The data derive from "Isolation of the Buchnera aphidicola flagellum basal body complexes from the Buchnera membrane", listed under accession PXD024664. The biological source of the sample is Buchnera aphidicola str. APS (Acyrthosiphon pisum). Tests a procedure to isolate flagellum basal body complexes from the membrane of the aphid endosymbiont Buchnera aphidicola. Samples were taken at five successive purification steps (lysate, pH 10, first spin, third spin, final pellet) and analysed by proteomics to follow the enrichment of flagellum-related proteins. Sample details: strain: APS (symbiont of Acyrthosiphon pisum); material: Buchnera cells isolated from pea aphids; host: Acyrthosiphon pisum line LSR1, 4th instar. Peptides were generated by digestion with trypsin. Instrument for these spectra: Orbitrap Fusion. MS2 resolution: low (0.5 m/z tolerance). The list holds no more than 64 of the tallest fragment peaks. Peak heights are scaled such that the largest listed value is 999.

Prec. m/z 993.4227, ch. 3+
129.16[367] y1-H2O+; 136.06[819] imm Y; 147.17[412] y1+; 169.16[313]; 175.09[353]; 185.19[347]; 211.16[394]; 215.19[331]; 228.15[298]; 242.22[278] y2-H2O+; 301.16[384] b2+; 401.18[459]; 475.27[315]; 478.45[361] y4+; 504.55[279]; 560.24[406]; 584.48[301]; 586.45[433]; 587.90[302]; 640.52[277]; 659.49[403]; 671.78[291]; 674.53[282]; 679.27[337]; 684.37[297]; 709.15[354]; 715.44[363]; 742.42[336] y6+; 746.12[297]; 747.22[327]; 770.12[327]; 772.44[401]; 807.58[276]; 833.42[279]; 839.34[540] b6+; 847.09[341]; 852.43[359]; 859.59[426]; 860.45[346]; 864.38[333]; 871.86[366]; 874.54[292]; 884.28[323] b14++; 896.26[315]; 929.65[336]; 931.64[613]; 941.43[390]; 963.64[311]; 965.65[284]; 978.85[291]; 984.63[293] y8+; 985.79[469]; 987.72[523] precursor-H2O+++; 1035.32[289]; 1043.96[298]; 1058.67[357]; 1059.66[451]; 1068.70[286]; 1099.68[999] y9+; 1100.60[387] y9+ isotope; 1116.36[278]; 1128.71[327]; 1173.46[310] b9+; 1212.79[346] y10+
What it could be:
* HYM(+15.99)DEM(+15.99)GYNNSDYNIDELYTAFLK 90%
PTMs: oxidation on M3 and oxidation on M6
Chemical formula: C131H184N30O46S2
Precursor mass error: +1.4 ppm
Intensity explained: 28%
Cleavages seen: 9 of 23
Source protein: 2-isopropylmalate synthase (leuA, Q9ZEY8)